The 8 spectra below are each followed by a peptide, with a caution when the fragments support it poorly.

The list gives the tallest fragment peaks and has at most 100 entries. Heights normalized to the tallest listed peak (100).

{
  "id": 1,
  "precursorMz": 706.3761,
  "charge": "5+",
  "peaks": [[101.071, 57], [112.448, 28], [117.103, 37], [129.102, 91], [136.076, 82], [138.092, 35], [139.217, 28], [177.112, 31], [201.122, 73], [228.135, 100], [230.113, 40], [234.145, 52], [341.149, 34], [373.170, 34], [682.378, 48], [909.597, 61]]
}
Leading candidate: VQVEHTITEM[+15.9949]ITGVDIVQTQILVAQGHSLHSK - about even
Marked peaks: 101.071 [Q immonium] | 129.102 [y(1)-H2O] | 228.135 [b(2)] | 234.145 [y(2)]

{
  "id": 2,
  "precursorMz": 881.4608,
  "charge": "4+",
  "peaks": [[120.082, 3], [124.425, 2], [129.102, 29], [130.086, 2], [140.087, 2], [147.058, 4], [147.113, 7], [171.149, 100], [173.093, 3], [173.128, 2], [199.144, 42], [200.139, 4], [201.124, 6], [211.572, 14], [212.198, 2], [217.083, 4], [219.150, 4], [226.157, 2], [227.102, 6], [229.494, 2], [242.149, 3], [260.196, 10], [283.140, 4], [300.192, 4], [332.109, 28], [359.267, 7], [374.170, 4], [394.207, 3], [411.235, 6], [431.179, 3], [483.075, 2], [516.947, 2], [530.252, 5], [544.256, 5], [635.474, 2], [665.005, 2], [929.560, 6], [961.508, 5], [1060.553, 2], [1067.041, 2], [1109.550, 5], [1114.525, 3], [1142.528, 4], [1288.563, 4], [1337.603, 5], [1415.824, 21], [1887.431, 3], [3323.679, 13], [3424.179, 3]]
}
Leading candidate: VVTDDIGASYYRPEMPNAKPEFIDALATVVLK - highly likely
Marked peaks: 120.082 [F immonium] | 129.102 [y(1)-H2O] | 130.086 [y(1)-NH3] | 147.113 [y(1)] | 171.149 [a(2)] | 173.093 [int. AT] | 173.128 [int. VT-CO] | 199.144 [b(2)] | 200.139 [int. AK] | 201.124 [int. VT] | 217.083 [int. TD] | 226.157 [int. KP] | 227.102 [int. PE] | 242.149 [int. IGA] | 260.196 [y(2)] | 283.140 [int. PNA] | 300.192 [b(3)] | 332.109 [int. TDD] | 359.267 [y(3)] | 374.170 [int. PEF] | 411.235 [int. PNAK] | 431.179 [int. VTDD] | 530.252 [b(5)] | 929.560 [y(9)] | 1415.824 [y(13)]

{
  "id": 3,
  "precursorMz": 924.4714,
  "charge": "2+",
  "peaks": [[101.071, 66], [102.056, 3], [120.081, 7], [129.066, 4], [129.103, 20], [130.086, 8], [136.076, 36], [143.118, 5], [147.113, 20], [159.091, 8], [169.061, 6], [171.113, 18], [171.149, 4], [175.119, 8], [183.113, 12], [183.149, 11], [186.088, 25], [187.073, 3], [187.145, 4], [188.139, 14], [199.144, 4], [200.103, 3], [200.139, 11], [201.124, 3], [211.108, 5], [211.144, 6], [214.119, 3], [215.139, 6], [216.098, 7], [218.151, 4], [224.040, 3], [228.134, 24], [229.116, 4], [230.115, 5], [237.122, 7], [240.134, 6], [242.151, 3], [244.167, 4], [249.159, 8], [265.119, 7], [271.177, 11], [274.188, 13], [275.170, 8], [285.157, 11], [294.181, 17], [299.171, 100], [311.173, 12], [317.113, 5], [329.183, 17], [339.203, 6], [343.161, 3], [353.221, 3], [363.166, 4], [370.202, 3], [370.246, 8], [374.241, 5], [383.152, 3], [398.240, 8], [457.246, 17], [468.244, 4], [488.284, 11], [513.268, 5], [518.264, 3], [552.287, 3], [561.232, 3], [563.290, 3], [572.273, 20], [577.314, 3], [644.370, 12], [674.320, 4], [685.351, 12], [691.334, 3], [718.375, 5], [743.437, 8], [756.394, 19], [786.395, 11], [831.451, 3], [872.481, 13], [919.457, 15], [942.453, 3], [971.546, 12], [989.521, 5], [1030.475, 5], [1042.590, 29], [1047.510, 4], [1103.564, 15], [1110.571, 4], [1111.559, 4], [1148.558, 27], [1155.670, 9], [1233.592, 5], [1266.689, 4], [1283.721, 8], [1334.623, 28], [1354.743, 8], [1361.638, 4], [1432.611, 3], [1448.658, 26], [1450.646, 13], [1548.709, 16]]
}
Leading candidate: YIPLQEDGTISLEDVR - highly likely
Marked peaks: 101.071 [Q immonium] | 102.056 [E immonium] | 136.076 [Y immonium] | 175.119 [y(1)] | 249.159 [a(2)] | 274.188 [y(2)] | 518.264 [y(4)] | 718.375 [y(6)] | 786.395 [y(14)^2] | 831.451 [y(7)] | 989.521 [y(9)] | 1233.592 [y(11)] | 1361.638 [y(12)]

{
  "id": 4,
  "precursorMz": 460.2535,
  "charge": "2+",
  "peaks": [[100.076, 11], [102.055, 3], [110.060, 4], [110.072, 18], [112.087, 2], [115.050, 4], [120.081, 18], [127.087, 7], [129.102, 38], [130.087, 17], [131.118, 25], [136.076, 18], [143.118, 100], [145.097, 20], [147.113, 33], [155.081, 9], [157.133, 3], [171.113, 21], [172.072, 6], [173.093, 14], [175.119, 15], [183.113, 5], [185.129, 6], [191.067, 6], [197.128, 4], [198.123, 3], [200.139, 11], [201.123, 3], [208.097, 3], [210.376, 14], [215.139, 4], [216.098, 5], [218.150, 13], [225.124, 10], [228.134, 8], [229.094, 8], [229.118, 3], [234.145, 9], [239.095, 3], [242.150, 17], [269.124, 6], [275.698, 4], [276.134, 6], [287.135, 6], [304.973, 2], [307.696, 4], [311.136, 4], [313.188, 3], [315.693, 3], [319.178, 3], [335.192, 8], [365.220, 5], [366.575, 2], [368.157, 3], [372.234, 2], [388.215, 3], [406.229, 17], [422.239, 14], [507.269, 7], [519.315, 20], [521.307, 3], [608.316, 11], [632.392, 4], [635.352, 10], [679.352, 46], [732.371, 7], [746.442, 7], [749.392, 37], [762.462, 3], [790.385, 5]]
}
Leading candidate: AVNGGVGFAK - almost certain
Marked peaks: 120.081 [F immonium] | 129.102 [y(1)-H2O] | 130.087 [y(1)-NH3] | 143.118 [a(2)] | 147.113 [y(1)] | 171.113 [b(2)] | 200.139 [y(2)-H2O] | 201.123 [y(2)-NH3] | 218.150 [y(2)] | 229.094 [int. NGG] | 276.134 [int. GFA] | 365.220 [y(3)] | 422.239 [y(4)] | 521.307 [y(5)] | 635.352 [y(7)] | 732.371 [y(8)-NH3] | 749.392 [y(8)]

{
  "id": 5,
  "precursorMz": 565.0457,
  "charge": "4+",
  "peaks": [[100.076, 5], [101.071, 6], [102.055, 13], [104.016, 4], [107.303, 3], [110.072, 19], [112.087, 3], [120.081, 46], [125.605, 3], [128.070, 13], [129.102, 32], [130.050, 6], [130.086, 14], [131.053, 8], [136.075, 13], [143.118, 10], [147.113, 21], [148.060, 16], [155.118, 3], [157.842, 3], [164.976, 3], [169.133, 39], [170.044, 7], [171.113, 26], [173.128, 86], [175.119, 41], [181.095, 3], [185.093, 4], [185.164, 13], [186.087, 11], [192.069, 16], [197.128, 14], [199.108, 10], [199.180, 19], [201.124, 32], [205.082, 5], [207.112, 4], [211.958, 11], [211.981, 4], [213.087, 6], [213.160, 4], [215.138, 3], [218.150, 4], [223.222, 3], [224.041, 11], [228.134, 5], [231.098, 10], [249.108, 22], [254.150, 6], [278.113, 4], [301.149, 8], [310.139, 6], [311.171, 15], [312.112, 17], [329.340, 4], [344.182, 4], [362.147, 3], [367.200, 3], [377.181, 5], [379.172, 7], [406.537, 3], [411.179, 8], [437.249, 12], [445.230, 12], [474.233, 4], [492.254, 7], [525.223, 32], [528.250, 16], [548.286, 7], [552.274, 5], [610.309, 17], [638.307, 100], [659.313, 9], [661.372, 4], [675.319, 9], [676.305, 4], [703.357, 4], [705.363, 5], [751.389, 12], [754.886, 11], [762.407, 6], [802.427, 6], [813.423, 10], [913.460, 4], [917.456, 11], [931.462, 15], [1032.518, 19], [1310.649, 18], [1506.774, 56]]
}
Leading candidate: C[+71.0371]HVNLIPVNYVPERDYVR - highly likely
Marked peaks: 102.055 [E immonium] | 110.072 [H immonium] | 112.087 [R-NH3 immonium] | 136.075 [Y immonium] | 175.119 [y(1)] | 311.171 [int. PVN] | 312.112 [b(2)] | 377.181 [int. VNY] | 411.179 [b(3)] | 437.249 [y(3)] | 474.233 [int. PVNY] | 525.223 [b(4)] | 552.274 [y(4)] | 610.309 [a(5)] | 638.307 [b(5)] | 705.363 [y(11)^2] | 751.389 [b(6)] | 917.456 [y(7)-NH3] | 1310.649 [y(10)] | 1506.774 [y(12)]

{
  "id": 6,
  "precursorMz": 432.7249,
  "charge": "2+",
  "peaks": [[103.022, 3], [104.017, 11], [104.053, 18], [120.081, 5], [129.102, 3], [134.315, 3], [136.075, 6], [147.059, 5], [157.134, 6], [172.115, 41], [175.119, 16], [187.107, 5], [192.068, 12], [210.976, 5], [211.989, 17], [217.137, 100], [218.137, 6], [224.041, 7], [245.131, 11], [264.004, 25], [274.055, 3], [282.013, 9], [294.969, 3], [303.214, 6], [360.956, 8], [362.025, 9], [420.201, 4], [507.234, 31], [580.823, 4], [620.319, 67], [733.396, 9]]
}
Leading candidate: MILSAC[+71.0371]R - highly likely
Marked peaks: 104.053 [M immonium] | 175.119 [y(1)] | 217.137 [a(2)] | 245.131 [b(2)] | 420.201 [y(3)] | 507.234 [y(4)] | 620.319 [y(5)] | 733.396 [y(6)]

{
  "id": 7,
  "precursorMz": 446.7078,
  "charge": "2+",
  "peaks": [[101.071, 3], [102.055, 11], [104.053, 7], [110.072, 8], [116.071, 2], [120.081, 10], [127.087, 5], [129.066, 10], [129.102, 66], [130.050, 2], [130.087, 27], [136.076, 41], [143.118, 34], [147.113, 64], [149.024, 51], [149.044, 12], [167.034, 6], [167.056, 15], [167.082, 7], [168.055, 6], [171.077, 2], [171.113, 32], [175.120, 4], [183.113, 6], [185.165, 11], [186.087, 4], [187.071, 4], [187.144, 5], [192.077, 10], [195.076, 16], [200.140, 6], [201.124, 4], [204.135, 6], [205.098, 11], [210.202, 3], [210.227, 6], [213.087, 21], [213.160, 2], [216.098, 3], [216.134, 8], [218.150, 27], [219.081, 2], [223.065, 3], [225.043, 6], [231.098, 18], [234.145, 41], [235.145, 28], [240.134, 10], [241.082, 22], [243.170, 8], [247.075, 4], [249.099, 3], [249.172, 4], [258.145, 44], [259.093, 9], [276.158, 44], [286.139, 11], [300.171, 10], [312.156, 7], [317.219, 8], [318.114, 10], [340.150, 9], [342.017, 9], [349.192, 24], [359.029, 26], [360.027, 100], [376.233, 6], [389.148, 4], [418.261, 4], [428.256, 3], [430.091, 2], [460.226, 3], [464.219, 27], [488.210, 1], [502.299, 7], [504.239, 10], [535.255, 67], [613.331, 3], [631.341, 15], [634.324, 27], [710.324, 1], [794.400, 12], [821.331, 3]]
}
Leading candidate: EEVADMAK - almost certain
Marked peaks: 102.055 [a(1)] | 104.053 [M immonium] | 129.102 [y(1)-H2O] | 130.087 [y(1)-NH3] | 147.113 [y(1)] | 200.140 [y(2)-H2O] | 201.124 [y(2)-NH3] | 218.150 [y(2)] | 231.098 [a(2)] | 241.082 [b(2)-H2O] | 259.093 [b(2)] | 286.139 [int. VAD] | 318.114 [int. ADM] | 340.150 [b(3)-H2O] | 349.192 [y(3)] | 389.148 [int. ADMA] | 464.219 [y(4)] | 535.255 [y(5)] | 634.324 [y(6)]

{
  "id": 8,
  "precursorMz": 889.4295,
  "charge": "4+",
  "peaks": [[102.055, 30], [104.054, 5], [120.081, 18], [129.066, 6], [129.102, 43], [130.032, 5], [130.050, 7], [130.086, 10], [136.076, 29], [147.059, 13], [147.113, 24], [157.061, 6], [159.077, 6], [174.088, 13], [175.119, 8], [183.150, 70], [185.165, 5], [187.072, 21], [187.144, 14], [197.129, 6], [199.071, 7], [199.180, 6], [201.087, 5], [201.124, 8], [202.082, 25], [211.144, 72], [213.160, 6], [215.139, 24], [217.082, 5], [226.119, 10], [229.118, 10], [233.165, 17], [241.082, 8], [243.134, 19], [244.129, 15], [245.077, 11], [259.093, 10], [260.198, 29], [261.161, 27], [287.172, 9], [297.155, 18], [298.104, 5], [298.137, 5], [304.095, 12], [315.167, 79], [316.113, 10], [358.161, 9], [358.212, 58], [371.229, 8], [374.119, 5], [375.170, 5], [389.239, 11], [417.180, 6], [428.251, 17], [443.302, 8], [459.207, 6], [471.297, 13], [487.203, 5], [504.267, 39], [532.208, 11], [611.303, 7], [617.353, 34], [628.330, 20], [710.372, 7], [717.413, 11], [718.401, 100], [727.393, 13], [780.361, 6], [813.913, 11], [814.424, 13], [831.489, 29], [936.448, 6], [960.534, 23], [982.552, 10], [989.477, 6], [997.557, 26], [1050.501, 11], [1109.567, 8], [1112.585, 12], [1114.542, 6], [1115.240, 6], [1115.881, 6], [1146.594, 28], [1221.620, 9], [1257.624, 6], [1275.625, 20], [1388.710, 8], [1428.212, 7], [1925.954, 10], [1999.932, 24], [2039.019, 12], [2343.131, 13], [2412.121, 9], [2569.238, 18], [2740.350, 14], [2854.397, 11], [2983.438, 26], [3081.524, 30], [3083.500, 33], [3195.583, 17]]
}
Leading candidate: NSLIEAVC[+71.0371]ELDEELMDKYLEGEEITIDELK - highly likely
Marked peaks: 102.055 [E immonium] | 104.054 [M immonium] | 129.102 [y(1)-H2O] | 130.086 [y(1)-NH3] | 136.076 [Y immonium] | 147.113 [y(1)] | 174.088 [a(2)] | 202.082 [b(2)] | 260.198 [y(2)] | 287.172 [a(3)] | 297.155 [b(3)-H2O] | 298.104 [int. EGE-H2O] | 298.137 [b(3)-NH3] | 315.167 [b(3)] | 316.113 [int. EGE] | 358.161 [int. ELD] | 371.229 [y(3)-H2O] | 374.119 [int. DEE] | 375.170 [int. MDK] | 389.239 [y(3)] | 417.180 [int. C[+71.0371]EL] | 428.251 [b(4)] | 459.207 [int. TIDE] | 487.203 [int. ELDE] | 504.267 [y(4)] | 532.208 [int. C[+71.0371]ELD] | 611.303 [b(6)-NH3] | 617.353 [y(5)] | 628.330 [b(6)] | 710.372 [b(7)-NH3] | 718.401 [y(6)] | 727.393 [b(7)] | 831.489 [y(7)] | 960.534 [y(8)] | 1146.594 [y(10)] | 1257.624 [y(11)-H2O] | 1275.625 [y(11)] | 1388.710 [y(12)] | 1925.954 [y(16)] | 2039.019 [y(17)] | 2412.121 [y(20)]

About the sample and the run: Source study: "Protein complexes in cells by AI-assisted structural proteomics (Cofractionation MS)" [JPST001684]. The specimen is from Bacillus subtilis subsp. subtilis str. 168. Digestion was done with trypsin. Note that the instrument was Q Exactive.